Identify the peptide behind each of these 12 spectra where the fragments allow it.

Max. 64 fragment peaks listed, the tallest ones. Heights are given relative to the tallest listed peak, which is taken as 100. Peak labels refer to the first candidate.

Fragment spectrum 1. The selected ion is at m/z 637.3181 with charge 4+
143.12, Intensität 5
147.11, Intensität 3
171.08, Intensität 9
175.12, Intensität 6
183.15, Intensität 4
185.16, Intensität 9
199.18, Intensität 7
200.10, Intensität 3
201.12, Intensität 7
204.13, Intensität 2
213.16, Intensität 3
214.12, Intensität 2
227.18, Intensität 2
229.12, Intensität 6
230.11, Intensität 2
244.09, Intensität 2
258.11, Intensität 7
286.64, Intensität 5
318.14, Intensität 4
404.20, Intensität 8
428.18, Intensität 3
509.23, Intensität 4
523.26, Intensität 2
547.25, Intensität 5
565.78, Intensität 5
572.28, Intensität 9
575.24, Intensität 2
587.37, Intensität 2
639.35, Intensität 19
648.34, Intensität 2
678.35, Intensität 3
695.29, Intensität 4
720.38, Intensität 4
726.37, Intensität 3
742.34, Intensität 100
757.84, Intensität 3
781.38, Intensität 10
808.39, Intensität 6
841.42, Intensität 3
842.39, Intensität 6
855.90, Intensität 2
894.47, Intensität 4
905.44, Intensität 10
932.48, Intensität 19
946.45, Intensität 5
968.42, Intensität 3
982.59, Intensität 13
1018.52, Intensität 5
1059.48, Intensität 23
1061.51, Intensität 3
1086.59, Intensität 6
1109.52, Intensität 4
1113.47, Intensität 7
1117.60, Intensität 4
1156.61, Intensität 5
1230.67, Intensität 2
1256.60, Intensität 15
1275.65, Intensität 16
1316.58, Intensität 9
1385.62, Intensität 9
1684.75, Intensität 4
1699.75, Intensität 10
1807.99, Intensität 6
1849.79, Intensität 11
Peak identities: 742.34 [y7], 1059.48 [y10], 1316.58 [y13], 572.28 [y5], 185.16 [a2], 258.11 [internal-GAE], 175.12 [y1], 286.64 [y5^2], 318.14 [internal-P[Oxidation]GF], 509.23 [internal-P[Oxidation]GPP[Oxidation]GA], 213.16 [b2], 428.18 [internal-P[Oxidation]GAEG], 575.24 [internal-P[Oxidation]GSP[Oxidation]GF], 1230.67 [b13]
Putative peptide: IVPLP[Oxidation]GPP[Oxidation]GAEGLP[Oxidation]GSP[Oxidation]GFP[Oxidation]GPQGDR
Estimated confidence: 30%

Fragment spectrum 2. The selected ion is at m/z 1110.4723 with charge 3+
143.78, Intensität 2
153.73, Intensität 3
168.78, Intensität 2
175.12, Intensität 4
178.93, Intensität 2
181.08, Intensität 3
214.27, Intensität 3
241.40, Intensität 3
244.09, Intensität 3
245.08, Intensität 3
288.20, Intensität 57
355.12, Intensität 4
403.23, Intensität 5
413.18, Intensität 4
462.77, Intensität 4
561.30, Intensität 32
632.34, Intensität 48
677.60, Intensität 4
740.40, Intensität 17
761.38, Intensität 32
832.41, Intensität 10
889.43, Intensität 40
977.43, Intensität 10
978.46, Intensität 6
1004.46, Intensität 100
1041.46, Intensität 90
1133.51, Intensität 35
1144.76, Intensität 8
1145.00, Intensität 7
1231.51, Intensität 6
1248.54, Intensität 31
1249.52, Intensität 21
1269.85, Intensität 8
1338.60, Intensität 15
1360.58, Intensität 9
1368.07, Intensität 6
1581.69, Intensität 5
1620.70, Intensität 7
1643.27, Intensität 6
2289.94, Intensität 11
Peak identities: 1004.46 [y10], 1041.46 [b10], 288.20 [y2], 632.34 [y6], 889.43 [y9], 1133.51 [y11], 561.30 [y5], 761.38 [y7], 1248.54 [y12], 1249.52 [b23^2], 1338.60 [b13], 832.41 [y8], 977.43 [b18^2], 1231.51 [y12-17], 1581.69 [b15], 403.23 [y3], 175.12 [y1], 244.09 [internal-EN], 245.08 [internal-DE]
Putative peptide: TAM[Oxidation]STPHVAEPAENEQDEQDEN[Deamidated]GAEASADLR
Estimated confidence: 80%
Lower-ranked matches: TAMSTP[Oxidation]HVAEPAENEQDEQDEN[Deamidated]GAEASADLR, probability 15%

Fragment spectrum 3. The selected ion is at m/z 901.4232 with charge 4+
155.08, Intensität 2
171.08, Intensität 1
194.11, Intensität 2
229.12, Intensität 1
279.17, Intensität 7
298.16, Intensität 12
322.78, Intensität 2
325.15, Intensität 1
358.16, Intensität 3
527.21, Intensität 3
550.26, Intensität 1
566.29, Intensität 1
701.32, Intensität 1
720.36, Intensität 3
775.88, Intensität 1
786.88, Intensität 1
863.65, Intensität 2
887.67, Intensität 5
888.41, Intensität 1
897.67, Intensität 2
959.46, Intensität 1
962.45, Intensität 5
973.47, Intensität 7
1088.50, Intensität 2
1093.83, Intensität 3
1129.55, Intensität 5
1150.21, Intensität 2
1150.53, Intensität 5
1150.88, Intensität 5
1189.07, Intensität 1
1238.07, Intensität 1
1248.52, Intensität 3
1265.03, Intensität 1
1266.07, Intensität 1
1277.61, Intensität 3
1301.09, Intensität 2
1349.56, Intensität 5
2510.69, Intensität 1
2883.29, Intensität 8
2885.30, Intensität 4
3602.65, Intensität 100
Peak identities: 3602.65 [parent], 2883.29 [y31], 1150.53 [y24^2], 1129.55 [y12], 720.36 [b8], 155.08 [b2], 1150.21 [y37^3], 959.46 [y10], 550.26 [b6], 325.15 [b4], 1266.07 [b28^2]
Putative peptide: GPP[Oxidation]GPQGLP[Oxidation]GLAGTAGEP[Oxidation]GRDGNP[Oxidation]GSDGLP[Oxidation]GRDGSP[Oxidation]GGK
Estimated confidence: 35%

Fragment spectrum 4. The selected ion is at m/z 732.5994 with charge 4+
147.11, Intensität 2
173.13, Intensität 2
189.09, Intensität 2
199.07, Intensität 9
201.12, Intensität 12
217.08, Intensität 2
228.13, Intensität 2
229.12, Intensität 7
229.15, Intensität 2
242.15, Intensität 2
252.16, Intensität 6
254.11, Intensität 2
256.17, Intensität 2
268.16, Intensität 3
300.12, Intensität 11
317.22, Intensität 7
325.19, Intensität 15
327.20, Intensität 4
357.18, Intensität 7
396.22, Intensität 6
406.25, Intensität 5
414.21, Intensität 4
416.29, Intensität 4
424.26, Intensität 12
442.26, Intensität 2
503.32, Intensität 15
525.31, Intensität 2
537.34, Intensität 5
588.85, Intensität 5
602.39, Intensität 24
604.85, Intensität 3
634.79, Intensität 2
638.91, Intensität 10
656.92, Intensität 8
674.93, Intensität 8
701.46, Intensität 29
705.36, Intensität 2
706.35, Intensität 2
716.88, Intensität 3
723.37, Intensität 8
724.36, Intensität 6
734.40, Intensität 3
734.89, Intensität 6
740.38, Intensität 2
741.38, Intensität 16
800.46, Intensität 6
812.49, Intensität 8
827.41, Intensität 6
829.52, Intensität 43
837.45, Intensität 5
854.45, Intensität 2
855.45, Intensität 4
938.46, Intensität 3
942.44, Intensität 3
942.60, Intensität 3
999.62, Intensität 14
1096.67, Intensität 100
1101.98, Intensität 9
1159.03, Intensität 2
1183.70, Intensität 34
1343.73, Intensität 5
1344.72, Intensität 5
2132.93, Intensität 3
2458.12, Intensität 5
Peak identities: 201.12 [a2], 1101.98 [y18^2], 229.12 [b2], 357.18 [b3], 827.41 [y7], 2458.12 [y21], 414.21 [y7^2], 942.44 [y8], 634.79 [y10^2], 740.38 [y6]
Putative peptide: VEQIAAIAQELNELDYYDSHNVNTR, carrying a sodium ion in place of a proton (+21.982 Da) at an undetermined site
Estimated confidence: 40%

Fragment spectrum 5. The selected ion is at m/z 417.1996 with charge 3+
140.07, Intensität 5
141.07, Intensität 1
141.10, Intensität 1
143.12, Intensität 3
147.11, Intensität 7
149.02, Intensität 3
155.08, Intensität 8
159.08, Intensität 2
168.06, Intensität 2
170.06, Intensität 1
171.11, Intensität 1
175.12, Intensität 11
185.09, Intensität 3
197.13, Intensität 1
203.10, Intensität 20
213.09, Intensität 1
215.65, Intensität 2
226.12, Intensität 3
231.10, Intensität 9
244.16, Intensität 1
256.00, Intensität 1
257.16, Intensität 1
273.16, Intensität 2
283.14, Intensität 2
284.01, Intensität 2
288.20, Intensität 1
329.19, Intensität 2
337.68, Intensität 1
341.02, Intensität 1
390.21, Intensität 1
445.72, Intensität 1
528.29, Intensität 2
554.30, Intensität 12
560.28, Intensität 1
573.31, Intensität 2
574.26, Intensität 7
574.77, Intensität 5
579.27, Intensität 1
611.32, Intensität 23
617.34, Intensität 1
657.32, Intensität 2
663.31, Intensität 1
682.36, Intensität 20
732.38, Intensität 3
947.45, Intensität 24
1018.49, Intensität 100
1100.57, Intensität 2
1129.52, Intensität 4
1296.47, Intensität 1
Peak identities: 1018.49 [y9], 947.45 [y8], 203.10 [a2], 175.12 [y1], 231.10 [b2], 1129.52 [y10-18], 273.16 [y4^2], 528.29 [y4-17], 215.65 [y3^2], 657.32 [y5-17], 445.72 [y7^2], 257.16 [y2-17], 337.68 [y5^2], 213.09 [b2-18]
Putative peptide: TEAGSEEDRVR selected as M+1
Estimated confidence: 99%
Theoretical neutral mass: 1247.5742 Da

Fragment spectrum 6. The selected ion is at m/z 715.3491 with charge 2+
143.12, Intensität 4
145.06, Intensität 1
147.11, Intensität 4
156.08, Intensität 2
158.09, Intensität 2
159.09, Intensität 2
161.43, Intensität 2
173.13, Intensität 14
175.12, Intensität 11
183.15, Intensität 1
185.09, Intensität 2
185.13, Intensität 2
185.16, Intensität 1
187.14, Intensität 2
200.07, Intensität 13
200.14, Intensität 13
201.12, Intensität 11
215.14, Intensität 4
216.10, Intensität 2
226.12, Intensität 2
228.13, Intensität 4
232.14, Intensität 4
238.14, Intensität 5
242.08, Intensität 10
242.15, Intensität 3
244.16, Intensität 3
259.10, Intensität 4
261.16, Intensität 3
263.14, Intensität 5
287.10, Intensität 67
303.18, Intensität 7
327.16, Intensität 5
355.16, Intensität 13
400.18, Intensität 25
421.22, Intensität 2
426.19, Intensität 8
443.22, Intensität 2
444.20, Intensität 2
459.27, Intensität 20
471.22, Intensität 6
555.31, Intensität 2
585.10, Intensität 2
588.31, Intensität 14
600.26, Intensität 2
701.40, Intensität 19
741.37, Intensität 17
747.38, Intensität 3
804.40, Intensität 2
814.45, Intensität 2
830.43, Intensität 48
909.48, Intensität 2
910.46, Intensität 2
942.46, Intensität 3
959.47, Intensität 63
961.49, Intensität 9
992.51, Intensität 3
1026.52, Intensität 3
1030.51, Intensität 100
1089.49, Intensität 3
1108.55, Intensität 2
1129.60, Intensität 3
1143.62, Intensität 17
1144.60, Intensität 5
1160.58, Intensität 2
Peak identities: 1030.51 [y10], 287.10 [b2], 959.47 [y9], 830.43 [y8], 400.18 [b3], 459.27 [y5], 701.40 [y7], 588.31 [y6], 200.14 [internal-NL-28], 175.12 [y1], 303.18 [y3], 471.22 [b4], 232.14 [y2], 228.13 [internal-NL], 259.10 [a2], 942.46 [y9-17], 600.26 [b5], 185.13 [internal-LA], 158.09 [y1-17], 145.06 [a1]
Putative peptide: [Carbamidomethyl]-DNLAEELEGVAGR
Estimated confidence: 70%

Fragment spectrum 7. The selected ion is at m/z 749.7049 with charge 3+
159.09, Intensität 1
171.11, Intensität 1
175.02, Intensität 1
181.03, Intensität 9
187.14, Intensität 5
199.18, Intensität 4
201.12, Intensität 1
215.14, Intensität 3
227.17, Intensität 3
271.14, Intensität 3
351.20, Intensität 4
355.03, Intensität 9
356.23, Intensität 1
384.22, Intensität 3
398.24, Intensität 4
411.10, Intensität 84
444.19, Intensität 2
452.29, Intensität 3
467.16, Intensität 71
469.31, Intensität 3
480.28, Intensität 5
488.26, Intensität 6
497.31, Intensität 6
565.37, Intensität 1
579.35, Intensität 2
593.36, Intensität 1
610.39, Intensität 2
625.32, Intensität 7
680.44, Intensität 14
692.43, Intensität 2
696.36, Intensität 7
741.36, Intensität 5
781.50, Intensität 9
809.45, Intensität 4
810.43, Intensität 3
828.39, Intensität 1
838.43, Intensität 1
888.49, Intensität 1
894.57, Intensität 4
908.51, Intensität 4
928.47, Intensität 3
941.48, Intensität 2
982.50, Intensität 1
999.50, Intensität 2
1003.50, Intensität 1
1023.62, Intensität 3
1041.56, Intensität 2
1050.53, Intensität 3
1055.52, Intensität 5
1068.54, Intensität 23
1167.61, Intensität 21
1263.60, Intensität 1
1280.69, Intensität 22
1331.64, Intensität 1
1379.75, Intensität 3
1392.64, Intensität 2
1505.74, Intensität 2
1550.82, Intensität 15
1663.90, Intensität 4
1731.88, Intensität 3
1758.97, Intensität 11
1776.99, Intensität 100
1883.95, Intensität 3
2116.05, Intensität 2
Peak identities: 1731.88 [y14], 1392.64 [y11], 2116.05 [y18], 1505.74 [y12], 1003.50 [y8], 888.49 [y7], 828.39 [b14-18^2], 1263.60 [y10], 159.09 [imm(W)]
Putative peptide: MGPTELLIEMEDWKGDKVK[Formyl]
Estimated confidence: 25%
Lower-ranked matches: MGPTELLIEMEDWKGDK[Formyl]VK, probability 10%

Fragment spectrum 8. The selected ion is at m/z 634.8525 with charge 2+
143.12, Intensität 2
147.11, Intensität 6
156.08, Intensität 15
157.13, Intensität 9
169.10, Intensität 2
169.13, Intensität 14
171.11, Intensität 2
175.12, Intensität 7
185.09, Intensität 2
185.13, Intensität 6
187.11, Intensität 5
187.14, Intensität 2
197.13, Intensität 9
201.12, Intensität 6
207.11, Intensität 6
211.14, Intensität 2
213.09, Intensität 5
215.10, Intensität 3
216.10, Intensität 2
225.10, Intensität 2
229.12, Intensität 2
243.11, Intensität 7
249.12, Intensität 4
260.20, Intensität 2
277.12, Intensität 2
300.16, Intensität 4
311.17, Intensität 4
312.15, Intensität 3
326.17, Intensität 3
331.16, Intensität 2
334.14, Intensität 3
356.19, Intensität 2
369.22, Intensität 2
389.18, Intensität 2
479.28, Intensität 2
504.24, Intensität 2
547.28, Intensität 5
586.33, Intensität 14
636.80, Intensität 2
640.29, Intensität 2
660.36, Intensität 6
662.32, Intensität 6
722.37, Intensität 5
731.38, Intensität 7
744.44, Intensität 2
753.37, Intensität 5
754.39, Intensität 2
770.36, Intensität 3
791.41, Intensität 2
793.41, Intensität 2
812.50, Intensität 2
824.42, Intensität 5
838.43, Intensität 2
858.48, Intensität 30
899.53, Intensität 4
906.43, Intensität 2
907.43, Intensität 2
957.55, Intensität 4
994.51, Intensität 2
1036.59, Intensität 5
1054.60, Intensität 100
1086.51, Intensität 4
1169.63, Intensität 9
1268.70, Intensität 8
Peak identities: 1054.60 [y9], 858.48 [y7], 156.08 [y1], 169.13 [internal-PV-28], 1169.63 [y10], 197.13 [internal-PV], 1268.70 [parent], 243.11 [y2], 201.12 [internal-LS], 187.11 [a2], 213.09 [internal-DP], 1036.59 [y9-18], 957.55 [y8], 311.17 [internal-PVN], 312.15 [b3], 215.10 [b2], 185.09 [internal-DP-28], 744.44 [y6], 479.28 [y8^2], 356.19 [y3], 225.10 [y2-18]
Putative peptide: VDPVNFKLLSH
Estimated confidence: 99%
Theoretical neutral mass: 1267.6925 Da
Termini: one end was not made by the enzyme

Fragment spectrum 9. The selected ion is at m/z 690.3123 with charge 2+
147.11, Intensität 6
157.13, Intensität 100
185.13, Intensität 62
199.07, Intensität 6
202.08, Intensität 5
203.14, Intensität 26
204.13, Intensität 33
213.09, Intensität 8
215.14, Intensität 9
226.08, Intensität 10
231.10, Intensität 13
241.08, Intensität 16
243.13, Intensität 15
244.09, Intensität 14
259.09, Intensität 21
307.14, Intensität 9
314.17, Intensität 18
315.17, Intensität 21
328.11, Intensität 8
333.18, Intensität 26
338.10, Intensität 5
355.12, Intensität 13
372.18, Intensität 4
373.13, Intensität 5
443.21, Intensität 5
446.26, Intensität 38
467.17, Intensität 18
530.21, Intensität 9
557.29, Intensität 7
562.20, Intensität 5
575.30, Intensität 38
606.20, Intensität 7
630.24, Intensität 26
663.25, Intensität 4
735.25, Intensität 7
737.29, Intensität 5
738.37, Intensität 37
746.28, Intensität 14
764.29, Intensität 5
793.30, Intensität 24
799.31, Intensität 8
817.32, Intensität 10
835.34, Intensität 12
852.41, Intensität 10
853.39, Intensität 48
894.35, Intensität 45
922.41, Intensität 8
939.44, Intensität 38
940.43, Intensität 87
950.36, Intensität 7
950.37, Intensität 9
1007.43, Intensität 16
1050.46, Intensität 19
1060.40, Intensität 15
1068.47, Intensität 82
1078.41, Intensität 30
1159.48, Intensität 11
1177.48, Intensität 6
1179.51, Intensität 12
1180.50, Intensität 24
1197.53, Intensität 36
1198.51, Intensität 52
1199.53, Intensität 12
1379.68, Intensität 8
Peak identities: 185.13 [y2-18], 1078.41 [b10], 203.14 [y2], 1060.40 [b10-18], 746.28 [b7-18], 231.10 [b2], 835.34 [b8], 1159.48 [b11-18], 817.32 [b8-18], 530.21 [b5-18], 213.09 [b2-18], 950.36 [b9], 1177.48 [b11], 764.29 [b7], 663.25 [b6]
Putative peptide: ETTDTDTADQVIA
Estimated confidence: 90%
Theoretical neutral mass: 1378.6100 Da
Termini: one end was not made by the enzyme

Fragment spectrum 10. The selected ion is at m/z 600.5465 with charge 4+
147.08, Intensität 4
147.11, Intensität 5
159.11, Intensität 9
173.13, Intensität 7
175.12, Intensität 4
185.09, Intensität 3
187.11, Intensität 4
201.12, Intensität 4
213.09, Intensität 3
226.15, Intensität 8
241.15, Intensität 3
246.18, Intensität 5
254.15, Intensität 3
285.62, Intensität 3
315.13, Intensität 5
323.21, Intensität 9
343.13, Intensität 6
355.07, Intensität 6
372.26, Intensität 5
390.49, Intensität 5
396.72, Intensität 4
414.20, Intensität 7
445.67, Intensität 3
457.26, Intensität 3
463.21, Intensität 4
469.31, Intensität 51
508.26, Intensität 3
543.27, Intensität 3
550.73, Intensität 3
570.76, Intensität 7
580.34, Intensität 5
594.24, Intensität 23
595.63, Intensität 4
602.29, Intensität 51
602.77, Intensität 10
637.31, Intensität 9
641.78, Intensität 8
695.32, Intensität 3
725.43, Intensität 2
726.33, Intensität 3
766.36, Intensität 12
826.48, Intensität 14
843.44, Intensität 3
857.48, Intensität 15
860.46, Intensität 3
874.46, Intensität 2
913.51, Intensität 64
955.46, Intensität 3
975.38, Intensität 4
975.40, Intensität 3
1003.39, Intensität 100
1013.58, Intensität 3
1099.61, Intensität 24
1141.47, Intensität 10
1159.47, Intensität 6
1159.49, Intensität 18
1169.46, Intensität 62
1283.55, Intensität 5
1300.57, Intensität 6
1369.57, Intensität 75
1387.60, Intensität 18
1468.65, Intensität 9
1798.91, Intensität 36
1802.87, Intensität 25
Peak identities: 1003.39 [b9], 1369.57 [b13-18], 913.51 [y8], 1169.46 [b11-18], 469.31 [y4], 1099.61 [y10], 594.24 [b11^2], 1387.60 [b13], 826.48 [y7], 323.21 [internal-PPK], 159.11 [internal-SV-28], 1468.65 [b14-18], 226.15 [internal-PK], 641.78 [b12-18^2], 173.13 [internal-SI-28], 1300.57 [b12], 343.13 [b6^2], 580.34 [y5-17], 147.11 [y1], 372.26 [y3], 201.12 [internal-SI], 187.11 [internal-SV], 975.40 [a9], 550.73 [b10^2], 457.26 [y8^2], 185.09 [internal-T[Dehydrated]T], 213.09 [b2-64], 725.43 [y6]
Putative peptide: M[Oxidation]ET[Dehydrated]THSFGNPSISVSTQQPPKK
Estimated confidence: 25%
Lower-ranked matches: M[Oxidation]ETT[Dehydrated]HSFGNPSISVSTQQPPKK, probability 25%; M[Oxidation]ETTHS[Dehydrated]FGNPSISVSTQQPPKK, probability 20%; M[Oxidation]E[Dehydrated]TTHSFGNPSISVSTQQPPKK, probability 15%

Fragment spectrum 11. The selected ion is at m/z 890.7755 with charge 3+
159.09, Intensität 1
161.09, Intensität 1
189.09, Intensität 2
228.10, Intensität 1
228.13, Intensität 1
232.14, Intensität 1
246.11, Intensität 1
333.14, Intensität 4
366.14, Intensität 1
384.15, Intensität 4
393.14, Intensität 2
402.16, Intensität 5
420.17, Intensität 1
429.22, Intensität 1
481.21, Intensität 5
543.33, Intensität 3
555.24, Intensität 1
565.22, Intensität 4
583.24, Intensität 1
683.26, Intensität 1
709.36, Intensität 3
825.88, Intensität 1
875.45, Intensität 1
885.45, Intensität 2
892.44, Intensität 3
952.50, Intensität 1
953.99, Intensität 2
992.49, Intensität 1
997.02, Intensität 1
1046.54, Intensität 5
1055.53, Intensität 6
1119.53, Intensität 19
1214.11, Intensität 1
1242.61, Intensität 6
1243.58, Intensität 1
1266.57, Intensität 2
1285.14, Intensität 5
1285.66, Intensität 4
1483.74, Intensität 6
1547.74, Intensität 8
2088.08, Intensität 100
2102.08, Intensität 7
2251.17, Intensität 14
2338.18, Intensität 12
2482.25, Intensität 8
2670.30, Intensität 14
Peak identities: 2088.08 [y18], 2670.30 [parent], 2251.17 [y19], 2338.18 [y20], 402.16 [b5-18], 481.21 [y4], 565.22 [b6-18], 333.14 [b4], 189.09 [internal-TS], 583.24 [b6], 228.10 [internal-SGT-18], 555.24 [a6], 420.17 [b5], 246.11 [internal-SGT], 161.09 [internal-TS-28], 683.26 [y6]
Putative peptide: SSGTSYPDVLKC[Carbamidomethyl]LK[Carbamidomethyl]APILSDSSC[Carbamidomethyl]K
Estimated confidence: 20%
Lower-ranked matches: SSGTSYPDVLK[Carbamidomethyl]C[Carbamidomethyl]LKAPILSDSSC[Carbamidomethyl]K, probability 15%

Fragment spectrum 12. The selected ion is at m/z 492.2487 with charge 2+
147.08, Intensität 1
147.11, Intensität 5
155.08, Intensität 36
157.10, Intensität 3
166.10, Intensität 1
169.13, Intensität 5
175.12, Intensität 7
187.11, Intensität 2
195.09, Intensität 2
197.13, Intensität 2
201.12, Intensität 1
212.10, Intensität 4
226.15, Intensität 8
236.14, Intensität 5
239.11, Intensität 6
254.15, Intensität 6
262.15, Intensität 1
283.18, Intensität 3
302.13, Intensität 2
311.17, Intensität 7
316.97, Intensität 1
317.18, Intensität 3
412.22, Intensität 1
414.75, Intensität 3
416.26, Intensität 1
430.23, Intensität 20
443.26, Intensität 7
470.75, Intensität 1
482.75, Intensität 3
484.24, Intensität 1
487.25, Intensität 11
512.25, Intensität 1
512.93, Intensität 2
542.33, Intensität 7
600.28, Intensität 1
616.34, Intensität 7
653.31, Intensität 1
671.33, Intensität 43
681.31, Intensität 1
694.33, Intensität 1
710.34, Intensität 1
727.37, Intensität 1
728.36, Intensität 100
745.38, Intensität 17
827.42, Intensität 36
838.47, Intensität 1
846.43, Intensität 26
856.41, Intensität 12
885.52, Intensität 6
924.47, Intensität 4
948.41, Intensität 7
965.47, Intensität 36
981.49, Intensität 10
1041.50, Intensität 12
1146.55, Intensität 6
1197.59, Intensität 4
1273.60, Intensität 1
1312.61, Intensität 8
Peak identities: 728.36 [y6-17], 846.43 [y7], 745.38 [y6], 616.34 [y5], 175.12 [y1], 239.11 [b2], 302.13 [internal-TQ[Deamidated]A], 727.37 [y6-18], 416.26 [y3]
Putative peptide: HTQ[Deamidated]AELQR
Estimated confidence: 98%
Theoretical neutral mass: 982.4832 Da

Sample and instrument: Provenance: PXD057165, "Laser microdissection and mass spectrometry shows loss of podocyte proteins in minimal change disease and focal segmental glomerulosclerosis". Sampled organism(s): Homo sapiens. Observational proteomic study comparing podocyte proteins in laser-microdissected glomeruli from kidney biopsies of adults with minimal change disease and primary focal segmental glomerulosclerosis against membranous nephropathy (proteinuric control) and time-zero kidney transplant biopsies (nonproteinuric control). Each case was processed and analysed separately by label-free LC-MS/MS. Enzyme used for proteolysis: trypsin. Instrument for these spectra: Q Exactive.